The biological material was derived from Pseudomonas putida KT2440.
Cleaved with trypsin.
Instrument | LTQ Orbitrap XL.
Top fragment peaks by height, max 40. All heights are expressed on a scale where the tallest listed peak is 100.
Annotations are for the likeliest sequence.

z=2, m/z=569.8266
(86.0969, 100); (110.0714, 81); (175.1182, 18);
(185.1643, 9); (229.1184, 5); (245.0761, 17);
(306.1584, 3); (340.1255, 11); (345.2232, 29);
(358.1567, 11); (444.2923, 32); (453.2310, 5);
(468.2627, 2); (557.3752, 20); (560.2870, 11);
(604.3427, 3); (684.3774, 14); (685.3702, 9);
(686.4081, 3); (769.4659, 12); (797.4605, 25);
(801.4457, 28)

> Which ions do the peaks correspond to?
y1 (175.1182); y3 (345.2232); y4 (444.2923); y5 (557.3752); y6 (686.4081); y7 (801.4457); b4 (453.2310); int(ID) (229.1184); int(DE) (245.0761); int(IDE) (358.1567); immonium L/I (86.0969)

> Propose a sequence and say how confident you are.
(pyro)-QLIDELVAVR, very strong

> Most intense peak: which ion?
The peak at m/z 86.0969 is immonium L/I: the immonium ion of leucine or isoleucine.

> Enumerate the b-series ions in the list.
b4.